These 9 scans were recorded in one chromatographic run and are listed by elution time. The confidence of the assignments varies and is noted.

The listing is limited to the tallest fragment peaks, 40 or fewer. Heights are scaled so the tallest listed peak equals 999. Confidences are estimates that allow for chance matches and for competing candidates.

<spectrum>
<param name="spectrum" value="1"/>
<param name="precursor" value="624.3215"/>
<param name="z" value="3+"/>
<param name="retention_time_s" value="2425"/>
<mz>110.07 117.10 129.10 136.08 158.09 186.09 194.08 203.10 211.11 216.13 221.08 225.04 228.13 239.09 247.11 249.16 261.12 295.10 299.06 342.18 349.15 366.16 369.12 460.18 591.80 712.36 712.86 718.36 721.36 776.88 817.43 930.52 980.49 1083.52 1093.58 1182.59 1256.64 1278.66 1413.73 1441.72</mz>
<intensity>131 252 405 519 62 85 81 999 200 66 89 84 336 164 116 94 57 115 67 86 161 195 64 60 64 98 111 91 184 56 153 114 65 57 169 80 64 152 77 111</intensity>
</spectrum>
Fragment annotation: immonium Y at 136.08; int NA-CO at 158.09; int NA at 186.09; y2 at 203.10; b2-NH3 at 211.11; int SK at 216.13; b2 at 228.13; int YP at 261.12; b3 at 342.18; int NAY at 349.15; y3 at 366.16; y10^2 at 591.80; y12-NH3^2 at 721.36; y9 at 1083.52; y10 at 1182.59; y11-NH3 at 1278.66; y12-NH3 at 1441.72
Sequence: VQNAYIVSRQMSKYPS
Probability: 0.90
PTMs: none
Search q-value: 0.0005
Protein match: Complement factor H (CFH, P08603)
Protein positions: 1054-1069

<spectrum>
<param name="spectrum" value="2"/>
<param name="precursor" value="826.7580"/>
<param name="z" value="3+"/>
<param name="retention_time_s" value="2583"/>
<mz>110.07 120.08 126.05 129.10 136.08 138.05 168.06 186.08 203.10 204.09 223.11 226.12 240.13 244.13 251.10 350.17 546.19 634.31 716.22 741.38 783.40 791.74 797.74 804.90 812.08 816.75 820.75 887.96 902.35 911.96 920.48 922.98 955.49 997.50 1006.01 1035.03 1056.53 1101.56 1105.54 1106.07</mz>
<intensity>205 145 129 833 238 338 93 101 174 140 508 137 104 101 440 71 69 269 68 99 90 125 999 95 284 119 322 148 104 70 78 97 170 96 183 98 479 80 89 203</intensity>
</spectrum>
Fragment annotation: immonium Y at 136.08; int TT at 203.10; a2 at 223.11; b2 at 251.10; b3 at 350.17; y6 at 634.31; y14^2 at 741.38; y15-NH3^2 at 783.40; y22^3 at 797.74; precursor-H2O^3 at 820.75; y17-NH3^2 at 911.96; y17^2 at 920.48; b17^2 at 922.98; y18-NH3^2 at 955.49; b9 at 997.50; b19-H2O^2 at 1006.01; b20-H2O^2 at 1056.53; y11-NH3 at 1101.56; y21-NH3^2 at 1106.07
Sequence: SYVTTSTRTYSLGSALRPSTSRS
Probability: 0.60

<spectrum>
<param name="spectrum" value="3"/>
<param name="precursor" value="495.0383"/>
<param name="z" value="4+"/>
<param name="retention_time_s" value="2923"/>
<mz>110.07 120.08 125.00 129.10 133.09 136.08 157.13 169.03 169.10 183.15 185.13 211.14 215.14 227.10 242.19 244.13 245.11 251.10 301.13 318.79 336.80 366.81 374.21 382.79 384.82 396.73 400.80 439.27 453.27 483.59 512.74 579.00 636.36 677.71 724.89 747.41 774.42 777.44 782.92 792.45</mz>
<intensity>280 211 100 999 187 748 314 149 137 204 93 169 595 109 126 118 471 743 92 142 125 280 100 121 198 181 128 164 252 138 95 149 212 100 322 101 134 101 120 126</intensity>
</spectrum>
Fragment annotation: immonium H at 110.07; immonium Y at 136.08; y2 at 215.14; b2 at 242.19; int PLY at 374.21; b6^2 at 396.73; b7^2 at 453.27; b6 at 792.45
Sequence: LKHYLHIIENKPLYPV
Probability: 0.90
PTMs: none
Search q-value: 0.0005
Protein match: Phenylalanine--tRNA ligase beta subunit (FARSB, Q9NSD9)
Protein positions: 207-222

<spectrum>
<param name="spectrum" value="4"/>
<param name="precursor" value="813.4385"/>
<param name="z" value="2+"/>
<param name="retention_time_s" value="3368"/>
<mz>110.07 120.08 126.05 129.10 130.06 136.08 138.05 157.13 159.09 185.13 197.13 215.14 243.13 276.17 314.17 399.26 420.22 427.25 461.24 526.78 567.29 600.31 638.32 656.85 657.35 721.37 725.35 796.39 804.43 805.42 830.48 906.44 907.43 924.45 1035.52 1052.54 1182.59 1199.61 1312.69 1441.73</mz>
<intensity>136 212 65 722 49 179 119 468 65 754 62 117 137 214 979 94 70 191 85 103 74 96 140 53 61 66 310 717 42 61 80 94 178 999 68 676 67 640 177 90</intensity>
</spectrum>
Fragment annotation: immonium F at 120.08; a2 at 157.13; b2 at 185.13; int LE-CO at 215.14; int LE at 243.13; int FK at 276.17; b3 at 314.17; a4 at 399.26; y4 at 420.22; b4 at 427.25; y10^2 at 526.78; y5 at 567.29; y11^2 at 600.31; y6 at 638.32; y12^2 at 656.85; y12^2 M+1 at 657.35; y13^2 at 721.37; y7 at 725.35; y8 at 796.39; precursor-H2O^2 at 804.43; b7 at 830.48; y9-H2O at 906.44; y9-NH3 at 907.43; y9 at 924.45; y10-NH3 at 1035.52; y10 at 1052.54; y11-NH3 at 1182.59; y11 at 1199.61; y12 at 1312.69; y13 at 1441.73
Sequence: ALEIFKQASAFSRAS
Probability: 0.99
PTMs: none
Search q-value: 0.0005
Protein match: Transforming growth factor-beta-induced protein ig-h3 (TGFBI, Q15582)
Protein positions: 650-664

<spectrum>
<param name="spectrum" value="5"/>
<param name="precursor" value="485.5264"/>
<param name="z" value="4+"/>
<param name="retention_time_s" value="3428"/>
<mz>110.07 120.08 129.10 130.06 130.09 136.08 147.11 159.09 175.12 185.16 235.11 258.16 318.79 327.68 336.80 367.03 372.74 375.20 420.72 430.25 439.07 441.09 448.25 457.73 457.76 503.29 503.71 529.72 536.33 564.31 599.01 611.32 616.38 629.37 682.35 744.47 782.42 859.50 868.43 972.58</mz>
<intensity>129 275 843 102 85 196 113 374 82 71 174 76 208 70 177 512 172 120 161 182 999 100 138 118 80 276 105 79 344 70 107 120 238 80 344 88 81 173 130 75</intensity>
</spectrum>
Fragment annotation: immonium H at 110.07; immonium Y at 136.08; b7^2 at 430.25; b13^3 at 503.29; b9^2 at 536.33; b11^2 at 629.37; y5 at 682.35; b7 at 859.50; y7 at 868.43; b8 at 972.58
Sequence: VKVYIQQLVEGLHYLH
Probability: 0.45
Next best: KYRAKADRRRQRSTF (prob. 0.15)
The evidence is split between these peptides.

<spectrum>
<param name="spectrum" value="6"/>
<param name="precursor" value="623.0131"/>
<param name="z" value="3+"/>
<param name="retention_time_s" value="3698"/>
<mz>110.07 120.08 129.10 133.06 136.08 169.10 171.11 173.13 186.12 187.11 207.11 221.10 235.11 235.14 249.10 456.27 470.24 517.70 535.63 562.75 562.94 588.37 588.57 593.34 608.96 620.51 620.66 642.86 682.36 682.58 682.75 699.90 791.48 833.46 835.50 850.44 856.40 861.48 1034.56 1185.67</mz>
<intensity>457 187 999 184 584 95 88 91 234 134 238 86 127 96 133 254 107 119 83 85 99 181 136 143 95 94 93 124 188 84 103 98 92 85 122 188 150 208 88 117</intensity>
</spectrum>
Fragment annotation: immonium H at 110.07; y1 at 133.06; immonium Y at 136.08; a2 at 207.11; b2 at 235.11; y4 at 470.24; y11^2 at 593.34; b12^2 at 642.86; b6 at 682.36; y7 at 833.46; b8 at 850.44; b10 at 1034.56; y11 at 1185.67
Sequence: YAGKYVPAIAHLIHSLN
Probability: 0.90
PTMs: none
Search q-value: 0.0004
Protein match: Probable serine carboxypeptidase CPVL (CPVL, Q9H3G5)
Protein positions: 205-221

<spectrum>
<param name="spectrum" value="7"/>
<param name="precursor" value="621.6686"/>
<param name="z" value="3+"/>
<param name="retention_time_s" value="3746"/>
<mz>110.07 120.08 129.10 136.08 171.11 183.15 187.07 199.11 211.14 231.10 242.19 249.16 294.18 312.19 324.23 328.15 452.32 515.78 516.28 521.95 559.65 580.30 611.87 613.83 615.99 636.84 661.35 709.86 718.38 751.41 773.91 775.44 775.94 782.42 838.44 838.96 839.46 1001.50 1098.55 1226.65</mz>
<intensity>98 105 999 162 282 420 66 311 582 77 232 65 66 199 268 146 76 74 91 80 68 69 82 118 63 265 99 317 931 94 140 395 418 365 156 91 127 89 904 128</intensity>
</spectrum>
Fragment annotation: immonium Y at 136.08; b2 at 187.07; y9^2 at 515.78; y13^3 at 521.95; y14^3 at 559.65; y10^2 at 580.30; precursor-NH3^3 at 615.99; y11^2 at 636.84; y12-NH3^2 at 709.86; y12^2 at 718.38; y13-NH3^2 at 773.91; y13^2 at 782.42; y14^2 at 838.96
Sequence: ADLKYIEACARRIVQN
Probability: 0.90
PTMs: none
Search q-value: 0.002
Protein match: UDP-glucose 6-dehydrogenase (UGDH, O60701)
Protein positions: 104-119
Probable co-eluting peptide: TPLPLIKPYSGPRLPPD, charge 3, m/z 621.02; its peaks: b2 at 199.11; y2 at 231.10; b3 at 312.19; y3 at 328.15; y7 at 751.41; y8 at 838.44; y9 at 1001.50; y10 at 1098.55; y11 at 1226.65

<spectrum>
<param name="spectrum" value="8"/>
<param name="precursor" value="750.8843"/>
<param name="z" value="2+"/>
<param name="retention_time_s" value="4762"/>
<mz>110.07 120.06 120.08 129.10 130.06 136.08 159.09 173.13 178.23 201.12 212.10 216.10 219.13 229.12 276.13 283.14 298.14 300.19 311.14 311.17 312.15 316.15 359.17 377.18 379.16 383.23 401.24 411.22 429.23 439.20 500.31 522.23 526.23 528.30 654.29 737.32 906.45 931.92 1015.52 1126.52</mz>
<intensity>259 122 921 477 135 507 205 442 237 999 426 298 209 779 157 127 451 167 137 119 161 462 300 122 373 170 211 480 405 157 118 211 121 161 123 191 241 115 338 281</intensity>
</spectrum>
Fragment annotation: y1 at 120.06; immonium F at 120.08; immonium Y at 136.08; a2 at 201.12; int SQ at 216.10; y2 at 219.13; b2 at 229.12; int FQ at 276.13; int YF-CO at 283.14; b3-H2O at 298.14; int SLV at 300.19; int YF at 311.14; b3 at 316.15; int FQT-H2O at 359.17; int FQT at 377.18; int SQY at 379.16; a4 at 401.24; b4-H2O at 411.22; b4 at 429.23; int QYF at 439.20; a5 at 500.31; int SQYF at 526.23; b5 at 528.30; b8 at 906.45
Sequence: VESLVSQYFQTVT
Probability: 0.99
PTMs: none
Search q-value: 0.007
Protein match: Apolipoprotein A-II (APOA2, P02652)
Protein positions: 30-42

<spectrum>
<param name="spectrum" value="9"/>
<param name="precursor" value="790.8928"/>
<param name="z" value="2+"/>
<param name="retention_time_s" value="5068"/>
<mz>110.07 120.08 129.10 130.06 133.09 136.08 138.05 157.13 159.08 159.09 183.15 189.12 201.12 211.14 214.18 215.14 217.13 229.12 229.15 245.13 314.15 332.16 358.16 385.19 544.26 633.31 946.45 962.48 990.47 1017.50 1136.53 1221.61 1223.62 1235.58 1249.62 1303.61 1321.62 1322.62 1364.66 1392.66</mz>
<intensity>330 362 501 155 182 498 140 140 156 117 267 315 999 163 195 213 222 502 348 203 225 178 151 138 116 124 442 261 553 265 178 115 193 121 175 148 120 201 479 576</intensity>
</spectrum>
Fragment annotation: immonium F at 120.08; y2 at 189.12; a2 at 201.12; b2 at 229.12; int PFS-H2O at 314.15; int PFS at 332.16; b3 at 358.16; b9^2 at 544.26; int PFRMT at 633.31; y9-NH3 at 962.48; b8 at 990.47; y11 at 1223.62; b11-H2O at 1303.61; b11 at 1321.62; a12 at 1364.66; b12 at 1392.66
Sequence: DLEPFRMTPFSAIG
Probability: 0.90
PTMs: none
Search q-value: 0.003
Protein match: Calnexin (CANX, P27824)
Protein positions: 410-423

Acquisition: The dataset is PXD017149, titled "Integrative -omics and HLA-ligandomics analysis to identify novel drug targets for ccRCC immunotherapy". The sample was obtained from Homo sapiens. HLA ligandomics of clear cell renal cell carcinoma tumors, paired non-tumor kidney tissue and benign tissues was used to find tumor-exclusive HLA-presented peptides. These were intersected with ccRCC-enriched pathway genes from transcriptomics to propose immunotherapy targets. Conditions of this sample: material: tumor tissue; clinical group: clear cell renal cell carcinoma; extract: HLA class II peptides (Tü39 and L243 immunoprecipitation). Protease treatment was omitted before the peptides were measured. How were the spectra acquired? On LTQ Orbitrap, using HCD.